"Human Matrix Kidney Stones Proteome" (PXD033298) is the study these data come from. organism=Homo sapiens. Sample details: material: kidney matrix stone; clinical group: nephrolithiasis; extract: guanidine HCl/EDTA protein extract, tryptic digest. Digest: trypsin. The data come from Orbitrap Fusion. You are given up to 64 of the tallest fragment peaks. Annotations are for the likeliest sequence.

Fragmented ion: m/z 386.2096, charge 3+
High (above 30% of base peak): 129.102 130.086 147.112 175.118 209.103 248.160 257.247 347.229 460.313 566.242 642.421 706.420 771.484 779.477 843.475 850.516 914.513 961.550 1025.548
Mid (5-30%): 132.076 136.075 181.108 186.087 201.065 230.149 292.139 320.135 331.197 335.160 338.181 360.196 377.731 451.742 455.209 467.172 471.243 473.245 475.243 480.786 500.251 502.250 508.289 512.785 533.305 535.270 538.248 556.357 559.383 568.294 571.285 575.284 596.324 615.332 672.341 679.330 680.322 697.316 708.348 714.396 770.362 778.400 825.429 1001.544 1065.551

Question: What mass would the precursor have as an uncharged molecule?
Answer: Evaluating 3 × (m/z − 1.00728) gives 1155.607 Da.

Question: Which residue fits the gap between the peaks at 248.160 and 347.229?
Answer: The gap comes to 99.069. The residue that fits is valine (V), residue mass 99.068.

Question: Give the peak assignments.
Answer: 147.112 y1 +K, 248.160 y2 +T, 347.229 y3 +V, 460.313 y4 +L, 559.383 y5 +V, 706.420 y6 +M[Oxidation], 843.475 y7 +H, 914.513 y8 +A, 697.316 b7, 129.102 y1-18, 130.086 y1-17, 230.149 y2-18, 642.421 y6-64, 779.477 y7-64, 850.516 y8-64, 1025.548 y9-17, 512.785 y9-18(2+), 360.196 int(M[Oxidation]VL), 455.209 int(AHM[Oxidation]V)

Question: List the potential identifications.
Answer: GGQAHM[Oxidation]VLVTK
Match probability: 0.99

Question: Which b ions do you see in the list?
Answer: b7.

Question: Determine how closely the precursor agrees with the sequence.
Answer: Since the calculated m/z is 386.2096, the error works out to 0.0 ppm.